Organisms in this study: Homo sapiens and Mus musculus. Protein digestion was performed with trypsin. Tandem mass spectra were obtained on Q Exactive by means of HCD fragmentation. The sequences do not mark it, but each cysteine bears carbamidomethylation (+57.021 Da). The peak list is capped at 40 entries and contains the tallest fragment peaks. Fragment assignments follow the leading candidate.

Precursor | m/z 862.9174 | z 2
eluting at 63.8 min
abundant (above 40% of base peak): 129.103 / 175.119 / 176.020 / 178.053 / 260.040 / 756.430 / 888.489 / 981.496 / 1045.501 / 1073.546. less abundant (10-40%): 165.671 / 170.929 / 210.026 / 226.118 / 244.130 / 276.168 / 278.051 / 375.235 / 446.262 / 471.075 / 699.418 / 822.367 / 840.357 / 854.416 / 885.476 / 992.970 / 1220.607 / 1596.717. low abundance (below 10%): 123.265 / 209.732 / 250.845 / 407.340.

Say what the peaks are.
y1 175.119; b2-H2O 226.118; b2 244.130; y2 276.168; y3 375.235; y6 699.418; y7 756.430; b7 840.357; precursor-NH3(2+) 854.416; y8 885.476; y10 1073.546; y11 1220.607; y14 1596.717

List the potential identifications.
KDTCFSTEGPNLVTR
Assignment confidence: very high
Alternative assignments: n/a